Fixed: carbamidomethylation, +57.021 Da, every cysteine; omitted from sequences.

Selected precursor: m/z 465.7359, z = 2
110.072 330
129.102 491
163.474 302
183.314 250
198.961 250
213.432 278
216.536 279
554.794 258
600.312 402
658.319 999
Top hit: KSGGAEEPR - 0.60
Observed mass: 929.457 Da
Labelled peaks:
110.072 330 ?
129.102 491 ?
163.474 302 ?
183.314 250 ?
198.961 250 ?
213.432 278 ?
216.536 279 ?
554.794 258 ?
600.312 402 ?
658.319 999 y(6)

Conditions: The sample comes from Homo sapiens. Conditions of this sample: material: urine; method: Orbitrap Exploris 480, FAIMS 3 compensation voltages, 180 min gradient. The protein sample was treated with trypsin for digestion. Fragmentation used: HCD.